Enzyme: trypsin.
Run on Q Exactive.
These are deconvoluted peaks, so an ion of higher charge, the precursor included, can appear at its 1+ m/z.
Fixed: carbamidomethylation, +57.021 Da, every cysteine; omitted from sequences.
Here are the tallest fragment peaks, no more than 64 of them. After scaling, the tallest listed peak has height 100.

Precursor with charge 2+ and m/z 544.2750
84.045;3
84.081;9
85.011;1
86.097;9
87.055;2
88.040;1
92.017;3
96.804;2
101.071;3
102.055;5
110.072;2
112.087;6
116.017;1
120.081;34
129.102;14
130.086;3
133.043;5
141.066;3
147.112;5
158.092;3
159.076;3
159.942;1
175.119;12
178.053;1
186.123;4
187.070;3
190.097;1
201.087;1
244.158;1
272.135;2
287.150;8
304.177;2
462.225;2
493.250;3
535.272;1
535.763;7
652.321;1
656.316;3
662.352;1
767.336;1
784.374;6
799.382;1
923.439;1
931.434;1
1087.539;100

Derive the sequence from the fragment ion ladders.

With m/z 544.2750 and charge 2+, the precursor has a neutral mass of 1086.535 Da.

y ladder, starting at 19.018 for water plus a proton, read from the C-terminus:
y1 175.119: +156.101 = R
y? 493.250: +318.131 = residues left unassigned
y? 656.316: +163.066 = Y
y? 784.374: +128.058 = Q
Delta mass, final y ion to intact peptide (MH+): 303.17 = possibly F + R (order not shown)

In the b series, reading runs from the N-terminus and begins at a proton (1.007):
b2 304.177: +303.170 = possibly F + R (order not shown)
b? 652.321: +348.144 = residues left unassigned
b? 799.382: +147.061 = F
From the final b ion to the whole peptide (MH+ minus water): 270.15 = possibly N + R (order not shown)

The complement of y 493.250 lies 57.02 from b 652.321: G
The complement of y 175.119 lies 114.05 from b 799.382: N

What the steps support is [gap 303.170]QYGFNR; they leave the rest open.

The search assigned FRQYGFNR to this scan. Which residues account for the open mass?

303.170: FR, 303.170 by calculation
Calculated mass 1086.536 Da; observed 1086.535 Da.

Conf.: near certain, 99%
Explained peaks: y1 at 175.12 | y4 at 493.25 | y5 at 656.32 | y6 at 784.37 | b2 at 304.18 | b5 at 652.32 | b6 at 799.38 | y1-NH3 at 158.09 | y2-NH3 at 272.14 | y7-NH3 at 923.44 | y7-NH3 2+ at 462.23 | b2-NH3 at 287.15 | parent-H2O 2+ at 535.27 | parent-NH3 2+ at 535.76 | parent at 1087.54 | imm Q-NH3 at 84.05 | imm N at 87.06 | imm Q at 101.07 | imm R-NH3 at 112.09 | imm F at 120.08